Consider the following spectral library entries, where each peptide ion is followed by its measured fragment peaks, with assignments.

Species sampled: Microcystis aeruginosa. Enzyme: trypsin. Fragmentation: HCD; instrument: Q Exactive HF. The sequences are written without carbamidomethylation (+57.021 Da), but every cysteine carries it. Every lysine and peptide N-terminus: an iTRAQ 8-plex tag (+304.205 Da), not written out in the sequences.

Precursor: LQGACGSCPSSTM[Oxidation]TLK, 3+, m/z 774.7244
#1 Masse 112.087 Int. 0.080
#2 Masse 133.043 Int. 0.700 "imm C(cam)"
#3 Masse 139.050 Int. 0.063
#4 Masse 139.087 Int. 0.176
#5 Masse 141.093 Int. 0.237
#6 Masse 143.100 Int. 0.338
#7 Masse 145.100 Int. 0.173
#8 Masse 145.110 Int. 0.249
#9 Masse 147.109 Int. 0.343
#10 Masse 149.116 Int. 0.153
#11 Masse 157.097 Int. 0.280
#12 Masse 158.093 Int. 0.130
#13 Masse 159.104 Int. 0.081
#14 Masse 160.088 Int. 0.298
#15 Masse 161.110 Int. 0.105
#16 Masse 162.095 Int. 0.115
#17 Masse 163.098 Int. 0.408
#18 Masse 163.111 Int. 0.107
#19 Masse 166.102 Int. 0.178
#20 Masse 167.081 Int. 0.115
#21 Masse 175.119 Int. 0.644
#22 Masse 185.092 Int. 0.222
#23 Masse 201.183 Int. 0.567
#24 Masse 203.183 Int. 0.352
#25 Masse 205.190 Int. 0.189
#26 Masse 218.059 Int. 0.078
#27 Masse 219.193 Int. 0.495
#28 Masse 221.194 Int. 0.276
#29 Masse 223.200 Int. 0.119
#30 Masse 232.141 Int. 0.132
#31 Masse 236.104 Int. 0.072
#32 Masse 245.124 Int. 0.087
#33 Masse 249.090 Int. 0.110
#34 Masse 254.112 Int. 0.121
#35 Masse 273.135 Int. 0.107
#36 Masse 287.080 Int. 0.149 "internal CGS-H2O"
#37 Masse 288.203 Int. 0.092
#38 Masse 301.129 Int. 0.336
#39 Masse 302.190 Int. 0.167
#40 Masse 305.090 Int. 0.101 "internal CGS"
#41 Masse 305.208 Int. 0.345 "tag ion"
#42 Masse 337.151 Int. 0.075
#43 Masse 337.709 Int. 0.091
#44 Masse 345.123 Int. 0.069 "internal SCP"
#45 Masse 346.222 Int. 0.065
#46 Masse 355.162 Int. 0.080
#47 Masse 358.209 Int. 0.061
#48 Masse 360.199 Int. 0.100
#49 Masse 362.232 Int. 0.093
#50 Masse 372.218 Int. 0.095
#51 Masse 376.245 Int. 0.065
#52 Masse 390.298 Int. 0.078 "a1"
#53 Masse 400.198 Int. 0.328
#54 Masse 400.728 Int. 0.137
#55 Masse 404.281 Int. 0.071
#56 Masse 418.293 Int. 0.699 "b1"
#57 Masse 419.252 Int. 0.243
#58 Masse 420.249 Int. 0.065
#59 Masse 451.314 Int. 1.000 "y1"
#60 Masse 471.803 Int. 0.085
#61 Masse 546.351 Int. 0.523 "b2"
#62 Masse 564.398 Int. 0.352 "y2"
#63 Masse 592.826 Int. 0.117 "y8++"
#64 Masse 603.371 Int. 0.330 "b3"
#65 Masse 646.417 Int. 0.102 "a4"
#66 Masse 647.429 Int. 0.067 "y3-H2O"
#67 Masse 665.445 Int. 0.352 "y3"
#68 Masse 674.411 Int. 0.497 "b4"
#69 Masse 726.886 Int. 0.094
#70 Masse 739.396 Int. 0.088
#71 Masse 743.878 Int. 0.076
#72 Masse 748.486 Int. 0.128 "y4-CH4SO"
#73 Masse 751.377 Int. 0.133
#74 Masse 757.413 Int. 0.164
#75 Masse 758.402 Int. 0.183
#76 Masse 760.407 Int. 0.061
#77 Masse 766.392 Int. 0.076
#78 Masse 766.905 Int. 0.064
#79 Masse 776.417 Int. 0.405
#80 Masse 806.442 Int. 0.086 "a5"
#81 Masse 812.481 Int. 0.080 "y4"
#82 Masse 815.440 Int. 0.066
#83 Masse 834.440 Int. 0.237 "b5"
#84 Masse 849.533 Int. 0.064 "y5-CH4SO"
#85 Masse 891.460 Int. 0.170 "b6"
#86 Masse 913.534 Int. 0.075 "y5"
#87 Masse 936.564 Int. 0.087 "y6-CH4SO"
#88 Masse 950.487 Int. 0.095
#89 Masse 960.483 Int. 0.251 "b7-H2O"
#90 Masse 978.498 Int. 0.191 "b7"
#91 Masse 1029.522 Int. 0.078
#92 Masse 1047.519 Int. 0.093
#93 Masse 1110.526 Int. 0.166 "a8"
#94 Masse 1120.646 Int. 0.077 "y8-CH4SO"
#95 Masse 1130.549 Int. 0.149
#96 Masse 1138.525 Int. 0.263 "b8"
#97 Masse 1148.573 Int. 0.087
#98 Masse 1184.649 Int. 0.067 "y8"
#99 Masse 1244.605 Int. 0.111
#100 Masse 1245.610 Int. 0.134
Reliability: 0.99

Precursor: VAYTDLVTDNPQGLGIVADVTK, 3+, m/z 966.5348
#1 Masse 101.072 Int. 0.091
#2 Masse 110.071 Int. 0.283
#3 Masse 136.076 Int. 0.444 "imm Y"
#4 Masse 139.087 Int. 0.237
#5 Masse 141.093 Int. 0.391
#6 Masse 141.102 Int. 0.084
#7 Masse 143.100 Int. 0.412
#8 Masse 143.118 Int. 0.095
#9 Masse 145.100 Int. 0.270
#10 Masse 145.110 Int. 0.142
#11 Masse 147.109 Int. 0.574
#12 Masse 149.116 Int. 0.272
#13 Masse 157.098 Int. 0.116
#14 Masse 158.081 Int. 0.296
#15 Masse 158.092 Int. 0.095
#16 Masse 159.103 Int. 0.149
#17 Masse 160.087 Int. 0.353
#18 Masse 161.110 Int. 0.108
#19 Masse 162.094 Int. 0.228
#20 Masse 162.998 Int. 0.069
#21 Masse 163.098 Int. 0.422
#22 Masse 163.110 Int. 0.126
#23 Masse 165.118 Int. 0.069
#24 Masse 165.735 Int. 0.073
#25 Masse 166.101 Int. 0.115
#26 Masse 169.098 Int. 0.079
#27 Masse 171.076 Int. 0.095
#28 Masse 171.113 Int. 0.091
#29 Masse 175.119 Int. 0.308
#30 Masse 176.115 Int. 0.083
#31 Masse 183.112 Int. 0.074
#32 Masse 183.149 Int. 0.069
#33 Masse 185.092 Int. 0.069
#34 Masse 186.087 Int. 0.102
#35 Masse 188.110 Int. 0.077
#36 Masse 198.123 Int. 0.065
#37 Masse 201.183 Int. 1.000
#38 Masse 203.184 Int. 0.789
#39 Masse 205.190 Int. 0.262
#40 Masse 219.194 Int. 0.746
#41 Masse 221.194 Int. 0.445
#42 Masse 223.200 Int. 0.142
#43 Masse 226.118 Int. 0.746
#44 Masse 228.132 Int. 0.086 "internal GLG"
#45 Masse 233.130 Int. 0.111
#46 Masse 255.085 Int. 0.356
#47 Masse 259.093 Int. 0.470
#48 Masse 271.136 Int. 0.067
#49 Masse 283.139 Int. 0.646 "internal PQG"
#50 Masse 303.176 Int. 0.099
#51 Masse 305.207 Int. 0.655
#52 Masse 327.168 Int. 0.070
#53 Masse 329.146 Int. 0.069
#54 Masse 341.216 Int. 0.089 "internal GLGI"
#55 Masse 368.228 Int. 0.096
#56 Masse 376.243 Int. 0.116
#57 Masse 404.274 Int. 0.480 "b1"
#58 Masse 406.258 Int. 0.089
#59 Masse 418.294 Int. 0.123
#60 Masse 451.314 Int. 0.944 "y1"
#61 Masse 464.678 Int. 0.075
#62 Masse 475.313 Int. 0.284 "b2"
#63 Masse 484.270 Int. 0.100
#64 Masse 519.342 Int. 0.329
#65 Masse 538.343 Int. 0.094
#66 Masse 552.362 Int. 0.339 "y2"
#67 Masse 599.347 Int. 0.093
#68 Masse 618.407 Int. 0.403
#69 Masse 638.373 Int. 0.111 "b3"
#70 Masse 645.366 Int. 0.078
#71 Masse 651.429 Int. 0.256 "y3"
#72 Masse 680.362 Int. 0.066
#73 Masse 707.364 Int. 0.076
#74 Masse 716.411 Int. 0.069
#75 Masse 730.358 Int. 0.077
#76 Masse 747.396 Int. 0.098
#77 Masse 766.453 Int. 0.267 "y4"
#78 Masse 788.518 Int. 0.110
#79 Masse 802.896 Int. 0.088
#80 Masse 831.418 Int. 0.317
#81 Masse 837.485 Int. 0.431 "y5"
#82 Masse 839.930 Int. 0.266
#83 Masse 840.434 Int. 0.325
#84 Masse 854.449 Int. 0.664 "b5"
#85 Masse 936.557 Int. 0.504 "y6"
#86 Masse 939.511 Int. 0.099
#87 Masse 944.051 Int. 0.092
#88 Masse 974.538 Int. 0.079
#89 Masse 1066.602 Int. 0.528 "b7"
#90 Masse 1067.592 Int. 0.251
#91 Masse 1106.649 Int. 0.341 "y8"
#92 Masse 1214.629 Int. 0.075
#93 Masse 1282.680 Int. 0.131 "b9"
#94 Masse 1283.650 Int. 0.116
#95 Masse 1396.720 Int. 0.439 "b10"
#96 Masse 1397.689 Int. 0.144
#97 Masse 1398.711 Int. 0.120
#98 Masse 2225.059 Int. 0.078
#99 Masse 2404.231 Int. 0.077
#100 Masse 2862.549 Int. 0.081
Reliability: 0.99